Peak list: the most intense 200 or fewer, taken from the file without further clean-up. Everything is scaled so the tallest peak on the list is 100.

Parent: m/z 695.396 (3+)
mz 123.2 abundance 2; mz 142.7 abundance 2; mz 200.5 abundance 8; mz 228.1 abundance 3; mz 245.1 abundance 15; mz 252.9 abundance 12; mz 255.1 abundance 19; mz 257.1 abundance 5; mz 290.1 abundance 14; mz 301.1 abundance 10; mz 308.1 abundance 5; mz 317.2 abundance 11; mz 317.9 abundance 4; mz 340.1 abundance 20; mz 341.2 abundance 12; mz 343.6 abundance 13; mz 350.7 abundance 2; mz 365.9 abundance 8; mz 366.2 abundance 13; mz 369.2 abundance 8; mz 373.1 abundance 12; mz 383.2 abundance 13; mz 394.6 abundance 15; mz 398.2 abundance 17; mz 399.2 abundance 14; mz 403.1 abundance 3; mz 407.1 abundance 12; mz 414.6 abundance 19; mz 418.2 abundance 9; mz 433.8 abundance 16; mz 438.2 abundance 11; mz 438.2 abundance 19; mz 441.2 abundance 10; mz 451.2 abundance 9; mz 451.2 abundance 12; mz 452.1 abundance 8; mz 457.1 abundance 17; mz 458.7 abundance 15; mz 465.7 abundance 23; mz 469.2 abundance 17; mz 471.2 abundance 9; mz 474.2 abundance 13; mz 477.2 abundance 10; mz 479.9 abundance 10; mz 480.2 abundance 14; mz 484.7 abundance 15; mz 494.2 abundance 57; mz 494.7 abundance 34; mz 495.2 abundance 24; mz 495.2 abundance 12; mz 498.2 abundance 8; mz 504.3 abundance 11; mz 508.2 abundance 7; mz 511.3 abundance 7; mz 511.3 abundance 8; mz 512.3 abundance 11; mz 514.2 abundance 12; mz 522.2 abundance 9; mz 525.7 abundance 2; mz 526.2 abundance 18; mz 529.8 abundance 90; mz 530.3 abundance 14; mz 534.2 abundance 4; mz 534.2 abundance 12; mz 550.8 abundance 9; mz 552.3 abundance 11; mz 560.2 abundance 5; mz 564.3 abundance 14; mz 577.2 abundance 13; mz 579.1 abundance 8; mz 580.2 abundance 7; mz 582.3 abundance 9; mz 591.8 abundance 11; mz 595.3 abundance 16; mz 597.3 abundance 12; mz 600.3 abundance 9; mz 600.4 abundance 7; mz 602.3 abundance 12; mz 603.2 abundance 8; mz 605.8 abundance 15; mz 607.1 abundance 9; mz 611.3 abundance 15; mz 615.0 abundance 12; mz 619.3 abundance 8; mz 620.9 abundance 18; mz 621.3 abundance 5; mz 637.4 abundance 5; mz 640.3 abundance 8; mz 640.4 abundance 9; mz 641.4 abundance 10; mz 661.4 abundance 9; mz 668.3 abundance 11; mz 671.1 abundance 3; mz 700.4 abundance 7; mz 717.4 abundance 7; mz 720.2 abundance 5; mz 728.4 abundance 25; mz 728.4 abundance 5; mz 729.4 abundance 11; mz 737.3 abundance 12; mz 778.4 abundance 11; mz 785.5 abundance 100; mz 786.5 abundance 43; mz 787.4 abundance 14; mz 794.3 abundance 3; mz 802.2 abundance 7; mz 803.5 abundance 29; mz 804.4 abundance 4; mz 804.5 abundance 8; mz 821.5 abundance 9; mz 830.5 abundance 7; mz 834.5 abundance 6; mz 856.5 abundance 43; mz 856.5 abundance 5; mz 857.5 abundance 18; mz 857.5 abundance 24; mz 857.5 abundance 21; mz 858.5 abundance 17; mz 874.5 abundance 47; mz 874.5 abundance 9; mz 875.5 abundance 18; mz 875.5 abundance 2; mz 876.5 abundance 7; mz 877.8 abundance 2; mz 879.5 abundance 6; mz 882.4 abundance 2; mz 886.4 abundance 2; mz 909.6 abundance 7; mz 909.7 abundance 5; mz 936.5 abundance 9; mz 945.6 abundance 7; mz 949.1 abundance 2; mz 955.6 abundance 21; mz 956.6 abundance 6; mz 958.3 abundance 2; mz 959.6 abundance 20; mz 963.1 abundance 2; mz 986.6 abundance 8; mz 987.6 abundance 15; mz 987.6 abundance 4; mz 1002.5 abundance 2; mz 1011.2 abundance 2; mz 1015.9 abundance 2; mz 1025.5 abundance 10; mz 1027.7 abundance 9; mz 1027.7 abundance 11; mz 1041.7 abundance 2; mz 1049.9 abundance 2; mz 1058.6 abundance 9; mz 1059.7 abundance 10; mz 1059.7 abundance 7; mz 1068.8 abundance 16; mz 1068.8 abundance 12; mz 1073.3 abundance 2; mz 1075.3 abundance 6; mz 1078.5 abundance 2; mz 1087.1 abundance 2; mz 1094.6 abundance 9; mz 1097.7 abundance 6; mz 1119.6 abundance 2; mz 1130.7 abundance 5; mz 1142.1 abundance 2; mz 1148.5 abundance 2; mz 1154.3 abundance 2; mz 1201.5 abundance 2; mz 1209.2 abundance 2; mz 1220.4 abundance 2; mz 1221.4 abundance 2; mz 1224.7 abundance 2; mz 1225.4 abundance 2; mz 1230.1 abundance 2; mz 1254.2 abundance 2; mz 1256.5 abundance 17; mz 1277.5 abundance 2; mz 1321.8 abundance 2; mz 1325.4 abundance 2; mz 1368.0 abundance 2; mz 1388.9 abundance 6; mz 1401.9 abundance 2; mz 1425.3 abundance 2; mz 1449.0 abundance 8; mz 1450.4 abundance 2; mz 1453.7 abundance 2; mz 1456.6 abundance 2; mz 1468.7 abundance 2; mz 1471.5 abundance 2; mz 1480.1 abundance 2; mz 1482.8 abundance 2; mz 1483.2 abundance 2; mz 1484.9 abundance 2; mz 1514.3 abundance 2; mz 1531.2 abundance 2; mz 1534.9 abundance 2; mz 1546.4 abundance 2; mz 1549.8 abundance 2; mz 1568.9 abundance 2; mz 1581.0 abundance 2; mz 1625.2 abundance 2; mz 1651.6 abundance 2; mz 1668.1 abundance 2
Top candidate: not identified
Observed mass: 2083.166 Da

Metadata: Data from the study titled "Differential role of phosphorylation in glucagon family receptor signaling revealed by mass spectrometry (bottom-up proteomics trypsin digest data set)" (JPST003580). The sample material stems from Homo sapiens. Conditions of this sample: strain: FreeStyle 293-F; material: cells; treatment: vehicle (DMSO); time: 10 min. Digestion: trypsin. Fragments were measured at unit resolution, so match them within 0.5 m/z.